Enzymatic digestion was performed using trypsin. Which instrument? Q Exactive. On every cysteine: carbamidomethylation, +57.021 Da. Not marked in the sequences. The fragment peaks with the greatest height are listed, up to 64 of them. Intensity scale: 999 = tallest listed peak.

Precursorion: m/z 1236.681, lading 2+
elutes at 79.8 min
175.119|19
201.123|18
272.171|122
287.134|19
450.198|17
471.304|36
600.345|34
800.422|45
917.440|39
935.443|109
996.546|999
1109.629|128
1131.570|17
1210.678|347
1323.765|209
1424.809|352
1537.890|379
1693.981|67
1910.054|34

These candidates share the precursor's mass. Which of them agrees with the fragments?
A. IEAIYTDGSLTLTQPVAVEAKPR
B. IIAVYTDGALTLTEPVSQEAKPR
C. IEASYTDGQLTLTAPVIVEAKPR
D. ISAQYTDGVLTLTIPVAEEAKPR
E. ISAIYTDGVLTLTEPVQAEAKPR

D - ISAQYTDGVLTLTIPVAEEAKPR.

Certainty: fairly high
Marked peaks:
175.119,y1
201.123,b2
272.171,y2
287.134,int SAQ
450.198,int SAQY
471.304,y4
600.345,y5
800.422,y7
917.440,b9-H2O
935.443,b9
996.546,y9
1109.629,y10
1131.570,b11-H2O
1210.678,y11
1323.765,y12
1424.809,y13
1537.890,y14
1693.981,y16
1910.054,y18